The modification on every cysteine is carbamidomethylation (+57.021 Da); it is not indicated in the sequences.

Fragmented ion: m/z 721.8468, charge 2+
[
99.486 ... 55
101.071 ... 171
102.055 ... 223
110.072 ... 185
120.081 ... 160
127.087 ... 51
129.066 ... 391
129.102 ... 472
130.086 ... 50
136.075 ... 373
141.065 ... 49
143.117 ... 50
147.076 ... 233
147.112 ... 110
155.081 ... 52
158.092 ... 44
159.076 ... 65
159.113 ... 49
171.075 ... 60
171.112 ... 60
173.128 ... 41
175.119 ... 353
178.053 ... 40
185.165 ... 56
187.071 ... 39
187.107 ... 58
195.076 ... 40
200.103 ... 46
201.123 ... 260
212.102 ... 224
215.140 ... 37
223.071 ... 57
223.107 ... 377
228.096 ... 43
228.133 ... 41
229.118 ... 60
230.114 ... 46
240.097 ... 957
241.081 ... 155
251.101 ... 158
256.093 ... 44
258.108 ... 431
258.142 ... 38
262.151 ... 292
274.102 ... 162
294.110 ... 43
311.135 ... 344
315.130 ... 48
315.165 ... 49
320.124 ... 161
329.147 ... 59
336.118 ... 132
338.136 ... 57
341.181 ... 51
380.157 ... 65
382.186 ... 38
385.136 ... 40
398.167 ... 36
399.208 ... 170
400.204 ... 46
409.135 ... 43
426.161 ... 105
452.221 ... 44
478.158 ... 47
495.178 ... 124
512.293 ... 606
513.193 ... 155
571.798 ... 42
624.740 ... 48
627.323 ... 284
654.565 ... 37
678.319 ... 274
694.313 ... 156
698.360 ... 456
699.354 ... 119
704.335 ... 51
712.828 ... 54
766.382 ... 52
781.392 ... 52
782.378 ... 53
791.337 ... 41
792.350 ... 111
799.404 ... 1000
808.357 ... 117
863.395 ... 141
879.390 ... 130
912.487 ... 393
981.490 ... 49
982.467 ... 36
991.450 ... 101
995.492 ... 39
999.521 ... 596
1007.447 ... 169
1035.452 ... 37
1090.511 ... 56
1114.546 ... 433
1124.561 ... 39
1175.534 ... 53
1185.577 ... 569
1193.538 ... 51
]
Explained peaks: 799.40 -> y_7 | 240.10 -> b_2-18 | 512.29 -> y_4 | 999.52 -> y_9 | 1185.58 -> y_11 | 698.36 -> y_6 | 1114.55 -> y_10 | 258.11 -> b_2 | 912.49 -> y_8 | 175.12 -> y_1 | 311.14 -> b_3-18 | 262.15 -> y_2 | 627.32 -> y_5 | 201.12 -> internal-SL | 102.06 -> a_1 | 110.07 -> imm H | 101.07 -> imm Q | 399.21 -> y_3 | 274.10 -> internal-ADS | 241.08 -> b_2-17 | 513.19 -> b_5-18 | 426.16 -> b_4-18 | 159.08 -> internal-AD-28 | 229.12 -> internal-DL | 329.15 -> b_3 | 782.38 -> y_7-17 | 781.39 -> y_7-18 | 315.13 -> internal-QAD | 400.20 -> y_7^2+ | 230.11 -> a_2 | 200.10 -> internal-QA | 158.09 -> y_1-17 | 256.09 -> internal-ADS-18 | 173.13 -> internal-SL-28 | 187.07 -> internal-AD | 382.19 -> y_3-17 | 215.14 -> internal-LT
Candidate sequences:
- EQADSLTADLHSR | 99%
Calculated mass: 1441.6797 Da
Error: -0.5 ppm
Share of listed intensity explained: 59%
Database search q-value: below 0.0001
Neutral mass: 1441.679 Da
Order not fixed by the main ion series: E1-Q2

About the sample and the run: The sample is from Phaeodactylum tricornutum. Recorded for this sample: material: cells. Digestion protease: trypsin. Instrument | Q Exactive Plus.